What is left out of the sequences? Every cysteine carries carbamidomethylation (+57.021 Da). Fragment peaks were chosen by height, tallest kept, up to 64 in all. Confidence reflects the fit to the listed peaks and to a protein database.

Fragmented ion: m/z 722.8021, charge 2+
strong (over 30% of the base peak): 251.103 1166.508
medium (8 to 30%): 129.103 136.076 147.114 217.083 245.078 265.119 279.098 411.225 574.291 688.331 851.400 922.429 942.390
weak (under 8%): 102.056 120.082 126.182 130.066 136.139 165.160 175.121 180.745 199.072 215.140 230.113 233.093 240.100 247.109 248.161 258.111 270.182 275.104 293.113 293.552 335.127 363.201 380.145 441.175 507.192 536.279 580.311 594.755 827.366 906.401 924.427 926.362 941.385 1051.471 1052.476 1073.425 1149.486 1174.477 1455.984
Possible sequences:
1. DYN[+0.9840]EAYNYYTK - 99%
Modifications: deamidation on N3
Chemical formula: C66H85N13O24
Theoretical neutral mass: 1443.5830 Da
Explained intensity: 76%
Precursor neutral mass: 1443.590 Da
Matched peaks: y1 at 147.114 | y2 at 248.161 | y3 at 411.225 | y4 at 574.291 | y5 at 688.331 | y6 at 851.400 | y7 at 922.429 | y8 at 1051.471 | y9 at 1166.508 | b2 at 279.098 | y1-H2O at 129.103 | y9-NH3 at 1149.486 | a2 at 251.103 | internal N[+0.9840]E-CO at 217.083 | internal N[+0.9840]E at 245.078 | internal YT-H2O at 247.109 | internal YT at 265.119 | internal YNY at 441.175 | immonium E at 102.056 | immonium Y at 136.076 | y8 isotope at 1052.476

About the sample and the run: The material is from Homo sapiens. The sample: material: cell line. Digestion enzyme: trypsin. The experiment used HCD for fragmentation.